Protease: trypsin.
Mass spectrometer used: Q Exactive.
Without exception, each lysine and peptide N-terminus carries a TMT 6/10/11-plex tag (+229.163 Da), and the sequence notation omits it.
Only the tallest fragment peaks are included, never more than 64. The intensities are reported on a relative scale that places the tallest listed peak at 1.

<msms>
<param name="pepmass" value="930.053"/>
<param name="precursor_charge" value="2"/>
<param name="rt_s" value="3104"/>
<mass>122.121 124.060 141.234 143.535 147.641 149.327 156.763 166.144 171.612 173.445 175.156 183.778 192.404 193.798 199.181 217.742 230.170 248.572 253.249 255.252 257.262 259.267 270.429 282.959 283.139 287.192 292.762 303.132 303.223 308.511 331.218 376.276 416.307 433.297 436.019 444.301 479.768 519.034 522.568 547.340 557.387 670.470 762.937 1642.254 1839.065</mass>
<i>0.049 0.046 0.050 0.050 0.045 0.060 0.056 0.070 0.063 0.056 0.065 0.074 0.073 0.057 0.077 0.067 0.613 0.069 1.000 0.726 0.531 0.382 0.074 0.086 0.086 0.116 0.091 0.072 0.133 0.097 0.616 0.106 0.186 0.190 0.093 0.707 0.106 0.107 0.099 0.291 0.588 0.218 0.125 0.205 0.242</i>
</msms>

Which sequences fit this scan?
TIILSSSPGQVNGK
Estimated confidence: high, 99%

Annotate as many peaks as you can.
376.28 y1, 433.30 y2, 547.34 y3, 331.22 b1, 444.30 b2, 557.39 b3, 670.47 b4, 303.22 a1, 416.31 a2, 283.14 PGQ internal, 230.17 whole tag

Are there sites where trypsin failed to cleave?
No missed sites.

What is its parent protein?
L-ascorbate oxidase homolog (KIW84_050342, A0A9D4WJ48, Pisum sativum), residues 352 to 365.

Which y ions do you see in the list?
y1, y2 and y3.

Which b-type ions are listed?
b1, b2, b3 and b4.